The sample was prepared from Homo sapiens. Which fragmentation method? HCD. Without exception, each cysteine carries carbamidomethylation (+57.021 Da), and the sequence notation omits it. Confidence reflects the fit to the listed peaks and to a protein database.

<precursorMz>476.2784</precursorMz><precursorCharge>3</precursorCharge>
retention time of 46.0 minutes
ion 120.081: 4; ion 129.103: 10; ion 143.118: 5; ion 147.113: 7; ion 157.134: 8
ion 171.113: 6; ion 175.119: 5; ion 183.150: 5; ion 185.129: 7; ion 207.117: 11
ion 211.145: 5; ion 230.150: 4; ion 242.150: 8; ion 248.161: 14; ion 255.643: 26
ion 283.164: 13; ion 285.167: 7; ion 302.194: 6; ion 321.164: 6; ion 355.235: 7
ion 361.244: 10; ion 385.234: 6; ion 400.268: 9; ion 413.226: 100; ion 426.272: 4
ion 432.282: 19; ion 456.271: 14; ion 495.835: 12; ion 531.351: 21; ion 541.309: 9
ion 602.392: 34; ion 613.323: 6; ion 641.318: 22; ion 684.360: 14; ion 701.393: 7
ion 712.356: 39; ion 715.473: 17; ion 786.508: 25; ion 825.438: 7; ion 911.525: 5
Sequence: RQQPMALAVALTK [secure, 99%]
Chemical formula: C62H111N19O17S
Explained intensity: 82%
Bonds covered: 11 of 12
Protein match: Lysosomal alpha-glucosidase (GAA, P10253)
Protein's organism: Homo sapiens
Order taken from the database: R1-Q2
Peaks accounted for: y1 (147.113) | y2 (248.161) | y3 (361.244) | y4 (432.282) | y5 (531.351) | y6 (602.392) | y7 (715.473) | y8 (786.508) | b2 (285.167) | b3 (413.226) | b3²⁺ (207.117) | b4²⁺ (255.643) | b5 (641.318) | b5²⁺ (321.164) | b6 (712.356) | b7 (825.438) | y1-H2O (129.103) | y2-H2O (230.150) | a3 (385.234) | a5 (613.323) | a6 (684.360) | int AV-CO (143.118) | int AL-CO (157.134) | int AV (171.113) | int AL (185.129) | int AVA (242.150) | int ALAV (355.235)